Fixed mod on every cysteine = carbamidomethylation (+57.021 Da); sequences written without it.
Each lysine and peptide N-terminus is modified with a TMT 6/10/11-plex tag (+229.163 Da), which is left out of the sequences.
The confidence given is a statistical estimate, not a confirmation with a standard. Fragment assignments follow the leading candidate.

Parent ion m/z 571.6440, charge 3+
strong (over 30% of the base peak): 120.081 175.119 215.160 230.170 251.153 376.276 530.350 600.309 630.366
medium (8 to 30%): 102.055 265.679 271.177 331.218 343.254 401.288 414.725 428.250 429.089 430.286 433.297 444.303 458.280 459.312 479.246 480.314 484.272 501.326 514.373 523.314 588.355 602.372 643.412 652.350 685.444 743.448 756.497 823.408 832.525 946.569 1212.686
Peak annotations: 175.119 y1 +R, 823.408 y7, 331.218 b1 +T, 430.286 b2 +V, 501.326 b3 +A, 630.366 b4 +E, 743.448 b5 +I, 271.177 y2-NH3, 602.372 a4, 102.055 immonium E, 120.081 immonium F, 230.170 intact tag
Proposed sequence: TVAEIFGNSNYLR
Match confidence: 99%
Modified residues: only the fixed ones
Molecular formula: C74[13C]4H122N19[15N]O23
Theoretical neutral mass: 1711.9096 Da
Explained intensity: 41%
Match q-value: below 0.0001
Observed mass: 1711.910 Da
Order taken from the database: G7-L12

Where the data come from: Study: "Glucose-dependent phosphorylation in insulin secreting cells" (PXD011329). The sample was obtained from Rattus norvegicus. Sample details: strain: INS-1E; material: cell lysate; medium: Krebs-Ringer bicarbonate HEPES buffer; multiplexed conditions: high glucose 16.7 mM and low glucose 2.5 mM at 5, 30 and 60 min. The protease used was trypsin. Data were collected on LTQ Orbitrap Elite.